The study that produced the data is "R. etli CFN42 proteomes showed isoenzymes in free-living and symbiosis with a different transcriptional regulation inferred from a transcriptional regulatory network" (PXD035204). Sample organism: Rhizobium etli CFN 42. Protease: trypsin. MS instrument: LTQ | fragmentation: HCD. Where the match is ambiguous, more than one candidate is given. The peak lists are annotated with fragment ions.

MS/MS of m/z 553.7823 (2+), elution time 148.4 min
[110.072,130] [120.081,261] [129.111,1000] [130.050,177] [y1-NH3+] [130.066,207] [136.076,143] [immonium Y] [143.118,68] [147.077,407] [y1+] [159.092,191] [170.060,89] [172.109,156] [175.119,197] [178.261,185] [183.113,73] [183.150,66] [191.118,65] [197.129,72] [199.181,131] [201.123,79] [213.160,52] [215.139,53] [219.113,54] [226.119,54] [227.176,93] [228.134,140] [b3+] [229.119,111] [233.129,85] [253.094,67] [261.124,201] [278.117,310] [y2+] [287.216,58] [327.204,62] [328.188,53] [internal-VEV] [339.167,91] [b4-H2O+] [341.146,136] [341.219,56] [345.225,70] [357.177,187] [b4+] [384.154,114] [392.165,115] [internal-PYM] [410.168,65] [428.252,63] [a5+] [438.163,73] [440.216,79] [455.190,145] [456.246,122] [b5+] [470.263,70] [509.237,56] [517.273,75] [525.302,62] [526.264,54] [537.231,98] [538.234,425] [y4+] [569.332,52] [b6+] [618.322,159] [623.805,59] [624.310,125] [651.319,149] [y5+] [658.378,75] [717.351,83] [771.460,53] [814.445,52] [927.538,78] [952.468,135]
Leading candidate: GAVEVLPYMQ, probability 99%
Monoisotopic mass: 1105.5478 Da
Explained intensity: 29%
From protein: Transporter protein, TerC family (RHE_CH02154, Q2K899)
Organism: Rhizobium etli
Residues whose order the peaks leave open: G1-V3, P7-Y8